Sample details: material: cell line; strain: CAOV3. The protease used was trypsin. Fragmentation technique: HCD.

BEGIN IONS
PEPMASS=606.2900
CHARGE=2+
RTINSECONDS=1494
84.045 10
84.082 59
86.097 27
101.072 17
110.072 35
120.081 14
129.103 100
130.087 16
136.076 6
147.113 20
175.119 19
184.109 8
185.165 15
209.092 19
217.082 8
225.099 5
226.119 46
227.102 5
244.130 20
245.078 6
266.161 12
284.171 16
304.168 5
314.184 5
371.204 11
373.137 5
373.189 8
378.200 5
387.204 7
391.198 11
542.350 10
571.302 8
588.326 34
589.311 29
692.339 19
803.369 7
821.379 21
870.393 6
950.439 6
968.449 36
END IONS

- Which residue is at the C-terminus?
  K = lysine.

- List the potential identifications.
  DKFESSFSHK
Confidence: secure, 99%

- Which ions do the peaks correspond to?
  147.113: y1, 284.171: y2, 371.204: y3, 692.339: y6, 821.379: y7, 968.449: y8, 244.130: b2, 391.198: b3, 129.103: y1-H2O, 130.087: y1-NH3, 266.161: y2-H2O, 803.369: y7-H2O, 950.439: y8-H2O, 226.119: b2-H2O, 227.102: b2-NH3, 373.189: b3-H2O, 217.082: internal-ES, 225.099: internal-SH, 84.045: imm E-H2O, 84.082: imm K-NH3, 110.072: imm H, 120.081: imm F

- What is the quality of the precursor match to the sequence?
  By calculation the m/z is 606.2882, which means an error of +3.0 ppm.

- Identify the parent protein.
  Ubiquitin-like modifier-activating enzyme 6 (UBA6, A0AVT1), residues 643 to 652.